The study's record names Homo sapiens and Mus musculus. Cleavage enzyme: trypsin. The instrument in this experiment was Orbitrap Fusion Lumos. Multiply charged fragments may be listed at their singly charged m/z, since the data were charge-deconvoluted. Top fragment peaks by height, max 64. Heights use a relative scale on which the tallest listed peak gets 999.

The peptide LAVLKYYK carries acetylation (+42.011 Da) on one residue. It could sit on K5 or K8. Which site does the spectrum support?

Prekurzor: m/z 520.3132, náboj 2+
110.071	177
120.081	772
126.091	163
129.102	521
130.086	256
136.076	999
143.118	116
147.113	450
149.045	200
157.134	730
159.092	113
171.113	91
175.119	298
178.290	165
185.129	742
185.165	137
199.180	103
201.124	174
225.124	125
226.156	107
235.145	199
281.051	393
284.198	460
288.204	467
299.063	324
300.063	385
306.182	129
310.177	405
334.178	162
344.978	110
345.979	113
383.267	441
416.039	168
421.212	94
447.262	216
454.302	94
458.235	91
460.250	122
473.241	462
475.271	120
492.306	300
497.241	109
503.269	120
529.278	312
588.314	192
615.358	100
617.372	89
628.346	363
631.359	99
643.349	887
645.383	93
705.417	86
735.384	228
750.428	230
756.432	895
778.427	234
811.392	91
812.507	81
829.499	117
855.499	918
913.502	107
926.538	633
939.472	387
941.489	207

The answer is K5, corresponding to LAVLK[Acetyl]YYK. The signal assigned to y1 at 147.113, y2 at 310.177 and y3 at 473.241 is compatible with K5 and not with K8.

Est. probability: 0.90
Peak identities:
m/z 126.091: imm K(ac)-NH3
m/z 129.102: y1-H2O
m/z 130.086: y1-NH3
m/z 136.076: imm Y
m/z 143.118: imm K(ac)
m/z 147.113: y1
m/z 157.134: a2
m/z 171.113: internal AV
m/z 185.129: b2
m/z 284.198: b3
m/z 306.182: internal K[Acetyl]Y-CO
m/z 310.177: y2
m/z 334.178: internal K[Acetyl]Y
m/z 383.267: internal VLK[Acetyl]
m/z 447.262: b7^2
m/z 454.302: internal AVLK[Acetyl]
m/z 473.241: y3
m/z 497.241: internal K[Acetyl]YY
m/z 643.349: y4
m/z 756.432: y5
m/z 855.499: y6
m/z 926.538: y7